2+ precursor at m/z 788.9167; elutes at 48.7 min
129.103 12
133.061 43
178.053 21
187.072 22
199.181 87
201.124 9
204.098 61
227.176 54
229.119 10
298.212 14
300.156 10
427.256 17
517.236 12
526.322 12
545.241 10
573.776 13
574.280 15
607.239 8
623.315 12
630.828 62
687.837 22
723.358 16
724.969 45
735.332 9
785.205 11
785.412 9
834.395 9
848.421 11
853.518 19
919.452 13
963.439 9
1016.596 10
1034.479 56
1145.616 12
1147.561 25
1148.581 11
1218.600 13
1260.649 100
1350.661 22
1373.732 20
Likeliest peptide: IIAEVKAQYEDIAN [very strong]
Mods: none
Calculated monoisotopic mass: 1575.8144 Da
Share of listed intensity explained: 67%
Observed mass: 1575.819 Da
Stretches of unproven order: K6-Q8, Y9-E10
Annotated peaks: 133.06 is y1, 204.10 is y2, 1350.66 is y12, 227.18 is b2, 298.21 is b3, 427.26 is b4, 526.32 is b5, 853.52 is b8, 1145.62 is b10, 1260.65 is b11, 630.83 is b11++, 1373.73 is b12, 187.07 is y2-NH3, 300.16 is y3-NH3, 1034.48 is y9-NH3, 199.18 is a2, 201.12 is internal EV-CO, 229.12 is internal EV

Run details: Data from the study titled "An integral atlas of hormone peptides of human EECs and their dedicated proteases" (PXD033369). The sample analysed here came from Homo sapiens. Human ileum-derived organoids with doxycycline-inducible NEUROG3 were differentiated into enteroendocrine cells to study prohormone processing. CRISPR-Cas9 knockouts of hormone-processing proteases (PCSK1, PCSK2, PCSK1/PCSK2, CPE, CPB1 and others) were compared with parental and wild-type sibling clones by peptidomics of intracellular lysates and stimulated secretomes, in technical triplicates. Conditions of this sample: genotype: wild type. Digestion enzyme: none used. Instrument = Orbitrap Exploris 480.